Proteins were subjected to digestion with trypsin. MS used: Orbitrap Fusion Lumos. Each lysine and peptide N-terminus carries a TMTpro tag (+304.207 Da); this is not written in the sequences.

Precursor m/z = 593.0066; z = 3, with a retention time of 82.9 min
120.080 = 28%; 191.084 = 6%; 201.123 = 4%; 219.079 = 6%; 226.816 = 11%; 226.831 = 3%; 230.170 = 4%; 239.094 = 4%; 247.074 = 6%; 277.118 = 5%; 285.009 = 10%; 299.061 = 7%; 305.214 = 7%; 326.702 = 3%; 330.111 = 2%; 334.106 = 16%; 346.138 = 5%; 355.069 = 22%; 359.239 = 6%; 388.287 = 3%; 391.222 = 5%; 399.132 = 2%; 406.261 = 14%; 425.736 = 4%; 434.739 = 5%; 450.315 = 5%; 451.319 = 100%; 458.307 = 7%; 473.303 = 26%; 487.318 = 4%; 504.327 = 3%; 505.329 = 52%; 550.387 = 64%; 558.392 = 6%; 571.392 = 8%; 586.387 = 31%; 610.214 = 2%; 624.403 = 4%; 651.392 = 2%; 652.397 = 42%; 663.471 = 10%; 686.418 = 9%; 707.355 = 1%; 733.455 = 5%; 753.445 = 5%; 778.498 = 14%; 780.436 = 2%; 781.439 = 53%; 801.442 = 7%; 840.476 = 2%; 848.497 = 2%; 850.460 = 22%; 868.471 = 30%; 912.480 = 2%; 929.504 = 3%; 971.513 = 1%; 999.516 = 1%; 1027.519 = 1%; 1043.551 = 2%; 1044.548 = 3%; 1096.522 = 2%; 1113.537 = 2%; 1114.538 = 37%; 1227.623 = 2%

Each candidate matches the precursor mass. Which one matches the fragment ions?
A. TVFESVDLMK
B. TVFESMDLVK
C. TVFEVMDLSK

B - TVFESMDLVK. The b and y ion matches total 6 for A, 12 for B and 5 for C.

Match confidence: firm, 99%
Marked peaks: 120.080 (imm. F); 191.084 (int(SM-CO)); 219.079 (int(SM)); 247.074 (int(MD)); 277.118 (int(FE)); 305.214 (tag ion); 334.106 (int(SMD)); 406.261 (b1); 451.319 (y1); 487.318 (b2-H2O); 505.329 (b2); 550.387 (y2); 624.403 (a3); 652.397 (b3); 663.471 (y3); 753.445 (a4); 778.498 (y4); 781.439 (b4); 840.476 (a5); 850.460 (b5-H2O); 868.471 (b5); 971.513 (a6); 999.516 (b6); 1096.522 (b7-H2O); 1114.538 (b7); 1227.623 (b8)